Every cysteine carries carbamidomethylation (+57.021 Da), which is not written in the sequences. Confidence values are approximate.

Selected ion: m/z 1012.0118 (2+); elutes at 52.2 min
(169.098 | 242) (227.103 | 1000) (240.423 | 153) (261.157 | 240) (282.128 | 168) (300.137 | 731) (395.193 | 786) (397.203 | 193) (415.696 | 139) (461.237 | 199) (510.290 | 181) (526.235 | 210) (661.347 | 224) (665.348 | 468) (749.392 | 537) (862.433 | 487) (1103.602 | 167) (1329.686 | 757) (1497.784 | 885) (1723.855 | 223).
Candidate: MPAPEPAPEVETLTVAENK
Confidence in the match: fairly high
Modified residues: none; Error: +5.5 ppm; Explained intensity: 92%; From protein: SPOR domain-containing protein (BruAb1_0890, Q57DM9); Position in protein: 507-525; Protein's organism: Brucella abortus
Annotated peaks:
m/z 227.103: internal PE
m/z 1497.784: y14+
m/z 395.193: internal PAPE
m/z 1329.686: y12+
m/z 300.137: b3+
m/z 749.392: y14++
m/z 862.433: y16++
m/z 665.348: y12++
m/z 169.098: internal PA
m/z 261.157: y2+
m/z 661.347: y6+
m/z 1723.855: y16+
m/z 526.235: b5+
m/z 461.237: y4+
m/z 282.128: b3-H2O+
m/z 1103.602: y10+

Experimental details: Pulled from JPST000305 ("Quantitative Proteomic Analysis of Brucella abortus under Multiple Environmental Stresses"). The specimen is from Brucella abortus. The sample: strain: 104-M; material: cells. The digesting enzyme was trypsin. Mass spectrometer used: Q Exactive.